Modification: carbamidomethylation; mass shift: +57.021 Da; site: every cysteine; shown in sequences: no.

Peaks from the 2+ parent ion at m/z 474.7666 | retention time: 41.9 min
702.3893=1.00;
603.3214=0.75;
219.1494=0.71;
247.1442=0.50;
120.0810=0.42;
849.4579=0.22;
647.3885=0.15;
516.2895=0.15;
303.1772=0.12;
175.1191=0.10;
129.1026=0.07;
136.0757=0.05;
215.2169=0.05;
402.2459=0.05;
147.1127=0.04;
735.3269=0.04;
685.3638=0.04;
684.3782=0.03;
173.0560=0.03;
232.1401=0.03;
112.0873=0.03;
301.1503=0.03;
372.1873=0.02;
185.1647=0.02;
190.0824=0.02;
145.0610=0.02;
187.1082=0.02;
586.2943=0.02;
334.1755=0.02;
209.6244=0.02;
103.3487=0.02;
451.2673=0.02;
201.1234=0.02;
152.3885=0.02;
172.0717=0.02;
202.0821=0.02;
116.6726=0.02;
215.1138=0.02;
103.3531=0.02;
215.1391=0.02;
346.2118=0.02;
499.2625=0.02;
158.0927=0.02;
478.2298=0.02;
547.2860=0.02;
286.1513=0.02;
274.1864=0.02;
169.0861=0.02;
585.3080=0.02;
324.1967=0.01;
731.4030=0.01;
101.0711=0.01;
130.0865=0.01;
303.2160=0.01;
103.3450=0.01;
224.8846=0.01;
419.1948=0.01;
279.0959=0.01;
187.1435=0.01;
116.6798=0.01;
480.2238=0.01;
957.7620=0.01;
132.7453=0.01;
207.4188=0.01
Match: VFVSNVAGR (0.99)
Molecular formula: C42H69N13O12 | Calculated mass: 947.5189 Da | Precursor mass error: -0.2 ppm | Explained intensity: 83% | Protein match: Neural cell adhesion molecule 2 (NCAM2, A0A2B4S6C7) | Location: 494-502 | Order not fixed by the main ion series: none
Fragment ions:
m/z 175.12: y1
m/z 232.14: y2
m/z 303.18: y3
m/z 402.25: y4
m/z 516.29: y5
m/z 603.32: y6
m/z 702.39: y7
m/z 849.46: y8
m/z 247.14: b2
m/z 346.21: b3
m/z 547.29: b5
m/z 158.09: y1-NH3
m/z 215.11: y2-NH3
m/z 286.15: y3-NH3
m/z 499.26: y5-NH3
m/z 585.31: y6-H2O
m/z 586.29: y6-NH3
m/z 684.38: y7-H2O
m/z 685.36: y7-NH3
m/z 219.15: a2
m/z 187.11: int(VS)
m/z 202.08: int(SN)
m/z 301.15: int(VSN)
m/z 334.18: int(FVS)
m/z 372.19: int(SNVA)
m/z 112.09: imm. R-NH3
m/z 120.08: imm. F

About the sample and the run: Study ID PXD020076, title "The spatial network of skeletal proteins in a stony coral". The sample analysed here came from Stylophora pistillata. Bleached skeletal powder cross-linked with BS3 (5 or 10 mM), decalcified in 0.5 M EDTA into soluble and insoluble fractions, SDS-PAGE stacked, in-gel trypsin digestion; C18 reversed-phase LC-MS/MS on Q Exactive HF, cross-link search. Conditions of this sample: material: skeleton (cleaned skeletal powder); treatment: BS3 cross-linking; extract: EDTA-soluble skeletal organic matrix. The protein sample was treated with trypsin for digestion. What were the spectra measured on? Q Exactive HF.